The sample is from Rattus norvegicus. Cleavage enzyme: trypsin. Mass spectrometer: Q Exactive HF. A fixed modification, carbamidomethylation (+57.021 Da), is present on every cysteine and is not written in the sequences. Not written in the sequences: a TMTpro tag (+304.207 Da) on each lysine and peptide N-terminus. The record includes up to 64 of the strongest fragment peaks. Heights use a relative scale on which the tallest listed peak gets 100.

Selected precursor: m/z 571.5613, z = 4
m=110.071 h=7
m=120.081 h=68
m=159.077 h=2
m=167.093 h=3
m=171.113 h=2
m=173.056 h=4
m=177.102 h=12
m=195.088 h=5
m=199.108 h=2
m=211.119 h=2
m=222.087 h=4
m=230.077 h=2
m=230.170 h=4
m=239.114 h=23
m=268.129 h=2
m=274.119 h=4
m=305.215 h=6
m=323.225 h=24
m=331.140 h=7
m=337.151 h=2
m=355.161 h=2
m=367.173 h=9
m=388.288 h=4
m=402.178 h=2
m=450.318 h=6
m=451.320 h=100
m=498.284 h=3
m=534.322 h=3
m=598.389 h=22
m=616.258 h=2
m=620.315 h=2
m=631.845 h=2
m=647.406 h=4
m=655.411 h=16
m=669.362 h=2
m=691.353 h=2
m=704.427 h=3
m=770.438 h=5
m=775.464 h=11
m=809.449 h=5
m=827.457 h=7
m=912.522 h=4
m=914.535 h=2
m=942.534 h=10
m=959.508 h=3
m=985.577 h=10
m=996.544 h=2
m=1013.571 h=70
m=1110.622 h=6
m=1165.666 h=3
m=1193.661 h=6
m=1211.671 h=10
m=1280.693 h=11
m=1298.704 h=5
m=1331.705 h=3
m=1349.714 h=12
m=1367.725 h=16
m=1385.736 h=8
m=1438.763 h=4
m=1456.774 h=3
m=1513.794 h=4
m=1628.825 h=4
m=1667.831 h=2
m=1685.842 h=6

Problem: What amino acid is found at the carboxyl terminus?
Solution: That is lysine (K).

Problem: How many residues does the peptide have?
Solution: 17 amino acid residues.

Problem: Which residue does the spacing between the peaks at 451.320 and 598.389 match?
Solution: For a gap of 147.069, the match is phenylalanine (F), with residue mass 147.068.

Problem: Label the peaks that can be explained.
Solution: 451.320 is y1 +K, 598.389 is y2 +F, 655.411 is y3 +G, 770.438 is y4 +D, 827.457 is y5 +G, 942.534 is b6, 1013.571 is b7 +A, 1110.622 is b8 +P, 1211.671 is b9 +T, 1298.704 is b10 +S, 1385.736 is b11 +S, 1456.774 is b12 +A, 1513.794 is b13 +G, 1628.825 is b14 +D, 1685.842 is b15 +G, 809.449 is y5-H2O, 996.544 is b7-NH3, 498.284 is b7-H2O++, 1193.661 is b9-H2O, 1280.693 is b10-H2O, 1367.725 is b11-H2O, 1438.763 is b12-H2O, 1667.831 is b15-H2O, 914.535 is a6, 985.577 is a7, 159.077 is internal SA, 171.113 is internal PT-CO, 173.056 is internal GD, 199.108 is internal PT, 230.077 is internal GDG, 110.071 is immonium H, 120.081 is immonium F, 305.215 is tag ion

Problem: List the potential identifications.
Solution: THQISAAPTSSAGDGFK
Confidence: 0.98

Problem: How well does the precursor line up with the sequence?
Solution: Theory gives m/z 571.5611; the error is then +0.4 ppm.